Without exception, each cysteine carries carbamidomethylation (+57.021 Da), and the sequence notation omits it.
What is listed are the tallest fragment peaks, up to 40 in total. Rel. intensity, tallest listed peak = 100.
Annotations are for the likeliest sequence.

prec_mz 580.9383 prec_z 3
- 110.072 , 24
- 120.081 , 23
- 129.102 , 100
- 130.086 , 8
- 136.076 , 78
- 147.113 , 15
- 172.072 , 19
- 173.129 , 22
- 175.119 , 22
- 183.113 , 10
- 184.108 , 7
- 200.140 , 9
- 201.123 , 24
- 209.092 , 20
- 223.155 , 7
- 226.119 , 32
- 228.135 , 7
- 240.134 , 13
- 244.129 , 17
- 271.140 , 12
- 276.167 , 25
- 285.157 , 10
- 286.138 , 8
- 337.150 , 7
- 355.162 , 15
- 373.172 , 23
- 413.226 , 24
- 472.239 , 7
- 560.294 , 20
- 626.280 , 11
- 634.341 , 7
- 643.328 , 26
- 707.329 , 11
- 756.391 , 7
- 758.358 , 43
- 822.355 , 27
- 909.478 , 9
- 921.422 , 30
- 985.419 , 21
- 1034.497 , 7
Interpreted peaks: 175.12 (y1+) | 276.17 (y2+) | 413.23 (y3+) | 560.29 (y4+) | 707.33 (y5+) | 822.36 (y6+) | 985.42 (y7+) | 244.13 (b2+) | 373.17 (b3+) | 472.24 (b4+) | 756.39 (b7+) | 643.33 (y5-CH4SO+) | 758.36 (y6-CH4SO+) | 921.42 (y7-CH4SO+) | 226.12 (b2-H2O+) | 355.16 (b3-H2O+) | 626.28 (b6-NH3+) | 172.07 (internal GN) | 200.14 (internal NL-CO) | 228.14 (internal NL) | 271.14 (internal VGN) | 285.16 (internal GNL) | 286.14 (internal EVG) | 110.07 (imm. H) | 120.08 (imm. F) | 136.08 (imm. Y)
Likeliest peptide: DKEVGNLYDM[Oxidation]FHTR (almost certain)
PTMs: oxidation on M10; Calculated mass: 1739.7937 Da; Error: -0.4 ppm; Intensity explained: 68%; Cleavages seen: 10 of 13; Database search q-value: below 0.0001; Source protein: Deoxynucleoside triphosphate triphosphohydrolase SAMHD1 (SAMHD1, Q9Y3Z3); Measured neutral mass: 1739.793 Da; Order not fixed by the main ion series: D1-K2, G5-L7

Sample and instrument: The sample comes from Homo sapiens. Sample conditions: strain: VCaP; material: prostate cancer cell line. Digested with trypsin. Data were collected with HCD fragmentation on Q Exactive Plus.